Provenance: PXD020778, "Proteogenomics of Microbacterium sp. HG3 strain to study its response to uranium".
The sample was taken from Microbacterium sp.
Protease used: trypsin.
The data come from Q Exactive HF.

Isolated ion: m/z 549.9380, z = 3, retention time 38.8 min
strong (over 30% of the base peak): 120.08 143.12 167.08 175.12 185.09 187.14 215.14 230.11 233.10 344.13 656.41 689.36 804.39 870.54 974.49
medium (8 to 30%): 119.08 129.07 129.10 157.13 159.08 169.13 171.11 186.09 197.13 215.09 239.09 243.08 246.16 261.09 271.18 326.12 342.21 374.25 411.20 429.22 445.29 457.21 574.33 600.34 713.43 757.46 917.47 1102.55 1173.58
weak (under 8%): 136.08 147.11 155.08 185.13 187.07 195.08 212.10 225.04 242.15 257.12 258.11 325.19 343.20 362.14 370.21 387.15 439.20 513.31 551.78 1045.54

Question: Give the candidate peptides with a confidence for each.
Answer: EMTLAGAGLDDEAKAR, almost certain, 99%

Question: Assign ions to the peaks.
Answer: 175.12 (y(1)), 186.09 (int(GAG)), 233.10 (a(2)), 242.15 (int(LAG)), 243.08 (b(2)-H2O), 246.16 (y(2)), 257.12 (int(AGAG)), 261.09 (b(2)), 271.18 (int(AKA)), 343.20 (int(TLAG)), 344.13 (b(3)-H2O), 362.14 (b(3)), 374.25 (y(3)), 445.29 (y(4)), 457.21 (b(4)-H2O), 551.78 (y(11) 2+), 574.33 (y(5)), 689.36 (y(6)), 804.39 (y(7)), 917.47 (y(8)), 974.49 (y(9)), 1102.55 (y(11)), 1173.58 (y(12))
Likely also present: DAAELSGPALR/2 at m/z 550.29, with 187.07 (b(2)), 258.11 (b(3)), 387.15 (b(4)), 513.31 (y(5)), 600.34 (y(6)), 713.43 (y(7))